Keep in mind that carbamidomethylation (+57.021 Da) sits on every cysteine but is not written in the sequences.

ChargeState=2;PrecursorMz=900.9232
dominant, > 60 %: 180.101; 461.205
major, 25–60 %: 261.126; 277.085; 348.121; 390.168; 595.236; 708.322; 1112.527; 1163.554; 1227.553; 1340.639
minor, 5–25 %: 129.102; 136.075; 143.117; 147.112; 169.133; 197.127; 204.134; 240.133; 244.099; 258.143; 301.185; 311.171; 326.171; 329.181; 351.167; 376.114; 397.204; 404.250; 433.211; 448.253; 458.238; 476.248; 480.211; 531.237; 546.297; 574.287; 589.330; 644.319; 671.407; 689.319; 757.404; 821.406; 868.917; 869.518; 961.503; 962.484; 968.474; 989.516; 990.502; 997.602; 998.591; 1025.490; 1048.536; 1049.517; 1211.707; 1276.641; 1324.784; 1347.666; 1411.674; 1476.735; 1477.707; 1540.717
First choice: IM(ox)EAIDSGFIIDEM(ox)GK
ID confidence: secure, 99%
Elemental formula: C77H125N17O28S2 | Monoisotopic mass: 1799.8321 Da | Bond coverage: 14 of 15 | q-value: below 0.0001 | Protein match: Uncharacterized protein (A0A7M7TCF4) | Residues: 354-369 | Measured neutral mass: 1799.832 Da
Annotated peaks:
129.102 y1-H2O
147.112 y1
197.127 b2-CH4SO
204.134 y2
261.126 b2
277.085 internal M(ox)E
326.171 b3-CH4SO
348.121 internal M(ox)EA
351.167 y3
390.168 b3
397.204 b4-CH4SO
433.211 a4
461.205 b4
480.211 y4
531.237 y5-CH4SO
546.297 a5
574.287 b5
595.236 y5
644.319 y6-CH4SO
689.319 b6
708.322 y6
757.404 y7-CH4SO
821.406 y7
868.917 prec-CH4SO++
961.503 y9-CH4SO
968.474 y8
1025.490 y9
1048.536 y10-CH4SO
1112.527 y10
1163.554 y11-CH4SO
1227.553 y11
1276.641 y12-CH4SO
1340.639 y12
1411.674 y13
1540.717 y14

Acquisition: The sample analysed here came from Nasonia vitripennis. Digestion enzyme: trypsin. Which instrument? Q Exactive HF.